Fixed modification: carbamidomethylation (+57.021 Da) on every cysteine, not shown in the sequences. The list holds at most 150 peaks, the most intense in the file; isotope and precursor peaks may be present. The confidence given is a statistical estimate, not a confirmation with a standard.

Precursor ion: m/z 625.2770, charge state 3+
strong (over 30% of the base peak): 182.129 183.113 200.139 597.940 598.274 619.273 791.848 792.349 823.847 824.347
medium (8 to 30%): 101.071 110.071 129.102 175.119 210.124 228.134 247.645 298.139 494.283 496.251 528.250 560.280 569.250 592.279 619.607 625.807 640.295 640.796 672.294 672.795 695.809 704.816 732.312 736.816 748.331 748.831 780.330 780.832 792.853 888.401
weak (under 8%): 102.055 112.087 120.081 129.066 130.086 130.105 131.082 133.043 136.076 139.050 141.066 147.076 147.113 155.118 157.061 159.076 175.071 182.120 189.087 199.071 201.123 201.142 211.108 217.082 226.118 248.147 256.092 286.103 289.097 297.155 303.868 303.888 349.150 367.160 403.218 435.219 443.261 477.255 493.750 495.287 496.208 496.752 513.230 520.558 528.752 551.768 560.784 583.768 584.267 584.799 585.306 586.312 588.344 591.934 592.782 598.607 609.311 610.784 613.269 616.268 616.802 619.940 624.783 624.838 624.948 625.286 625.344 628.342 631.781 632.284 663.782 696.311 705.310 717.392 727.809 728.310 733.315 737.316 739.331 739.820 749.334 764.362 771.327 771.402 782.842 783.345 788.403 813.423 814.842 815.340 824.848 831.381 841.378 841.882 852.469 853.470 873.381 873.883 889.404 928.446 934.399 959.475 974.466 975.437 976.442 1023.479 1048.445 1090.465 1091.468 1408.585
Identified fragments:
- y(1) +R, 175.119
- y(3) +YR, 494.283
- y(3)++, 247.645
- y(4) +D, 609.311
- y(6)++ +M[+15.9949]L, 435.219
- y(8)++ +GE, 528.250
- y(9)++ +Q, 592.279
- y(10)++ +C, 672.294
- y(11)++ +E, 736.816
- y(12)++ +S, 780.330
- y(12)+++, 520.558
- y(13)++ +S, 823.847
- y(14)++ +V, 873.381
- b(2) +QV, 228.134
- y(3)-NH3, 477.255
- y(6)-CH4SO++, 403.218
- y(8)-CH4SO++, 496.251
- y(9)-CH4SO++, 560.280
- y(9)-NH3++, 583.768
- y(10)-CH4SO++, 640.295
- y(10)-NH3++, 663.782
- y(11)-CH4SO++, 704.816
- y(11)-H2O++, 727.809
- y(12)-CH4SO++, 748.331
- y(12)-H2O++, 771.327
- y(13)-CH4SO++, 791.848
- y(13)-H2O++, 814.842
- y(14)-CH4SO++, 841.378
- b(2)-H2O, 210.124
- b(2)-NH3, 211.108
- b(3)-H2O, 297.155
- b(3)-NH3, 298.139
- b(5)-H2O, 513.230
- a(1), 101.071
- a(2), 200.139
- parent-H2O+++, 619.273
- int. SS-CO, 147.076
- int. SS-H2O, 157.061
- int. SS, 175.071
- int. SE-CO, 189.087
- int. SE-H2O, 199.071
- int. SE, 217.082
- int. CQ, 289.097
- immonium E, 102.055
- immonium R-NH3, 112.087
- immonium C(cam), 133.043
- immonium Y, 136.076
- a(2) isotope, 201.142
- y(3)++ isotope, 248.147
- y(3) isotope, 495.287
- y(8)-CH4SO++ isotope, 496.752
- y(8)++ isotope, 528.752
- y(9)-CH4SO++ isotope, 560.784
- y(9)-NH3++ isotope, 584.267
- y(9)++ isotope, 592.782
- parent-H2O+++ isotope, 619.607
- parent-H2O+++ 2nd isotope, 619.940
- y(10)-CH4SO++ isotope, 640.796
- y(10)++ isotope, 672.795
- y(11)-H2O++ isotope, 728.310
- y(11)++ isotope, 737.316
- y(12)-CH4SO++ isotope, 748.831
- y(12)-CH4SO++ 2nd isotope, 749.334
- y(12)++ isotope, 780.832
- y(13)-CH4SO++ isotope, 792.349
- y(13)-CH4SO++ 2nd isotope, 792.853
- y(13)-H2O++ isotope, 815.340
- y(13)++ isotope, 824.347
- y(13)++ 2nd isotope, 824.848
- y(14)-CH4SO++ isotope, 841.882
- y(14)++ isotope, 873.883
Plausible peptides:
1) QVSSECQGEM[+15.9949]LDYRR (confidence 0.99)
Modified residues: oxidation on M10 | Formula: C74H120N24O29S2 | Monoisotopic mass: 1872.8094 Da | Precursor mass error: -0.1 ppm | Explained intensity: 65% | From protein: Golgi apparatus protein 1 (GLG1, Q92896) | Protein positions: 414-428 | Precursor neutral mass: 1872.809 Da | Residues whose order the peaks leave open: G8-E9, M10-L11, Y13-R14

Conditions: Biological source: Homo sapiens. Conditions of this sample: material: right atrium biopsy; clinical group: mitral valve regurgitation; fraction: 7. Digested with trypsin. Instrument: Q Exactive; fragmentation: HCD.